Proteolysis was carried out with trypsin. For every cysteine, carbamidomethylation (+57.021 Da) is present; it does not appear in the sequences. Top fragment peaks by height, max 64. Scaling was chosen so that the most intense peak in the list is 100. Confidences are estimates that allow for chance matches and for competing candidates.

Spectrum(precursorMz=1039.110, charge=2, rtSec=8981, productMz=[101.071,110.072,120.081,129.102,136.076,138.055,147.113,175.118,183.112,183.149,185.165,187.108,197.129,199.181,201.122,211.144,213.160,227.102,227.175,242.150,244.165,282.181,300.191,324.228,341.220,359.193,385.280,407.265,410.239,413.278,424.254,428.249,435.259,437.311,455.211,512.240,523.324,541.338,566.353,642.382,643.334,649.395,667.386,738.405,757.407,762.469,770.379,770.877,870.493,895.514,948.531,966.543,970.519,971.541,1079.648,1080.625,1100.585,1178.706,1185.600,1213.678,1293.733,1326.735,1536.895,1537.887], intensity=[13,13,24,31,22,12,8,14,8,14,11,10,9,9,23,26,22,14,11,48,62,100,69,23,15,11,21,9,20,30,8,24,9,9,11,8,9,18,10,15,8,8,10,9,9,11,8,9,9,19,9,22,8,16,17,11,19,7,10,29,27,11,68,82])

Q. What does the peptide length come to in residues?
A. Peptide length = 19 residues.

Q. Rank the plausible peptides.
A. LSVLQPLILETLDALVDPK, 0.99

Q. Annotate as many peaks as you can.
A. y1 +K (147.11) | y2 +P (244.17) | y3 +D (359.19) | y6 +ALV (642.38) | y7 +D (757.41) | y8 +L (870.49) | y9 +T (971.54) | y10 +E (1100.59) | y11 +L (1213.68) | y14 +PLI (1536.90) | b2 +LS (201.12) | b3 +V (300.19) | b4 +L (413.28) | b5 +Q (541.34) | y1-18 (129.10) | b2-18 (183.11) | b3-18 (282.18) | b5-18 (523.32) | a4 (385.28) | int PL-28 (183.15) | int VL-28 (185.17) | int SV (187.11) | int LI-28 (199.18) | int PL (211.14) | int VL (213.16) | int LI (227.18) | int LQ (242.15) | int PLI (324.23) | int VLQ (341.22) | int SVLQ (428.25) | int PLIL (437.31) | int PLILE (566.35) | immonium Q (101.07) | y14 iso1 (1537.89)

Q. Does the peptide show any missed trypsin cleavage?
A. It has none.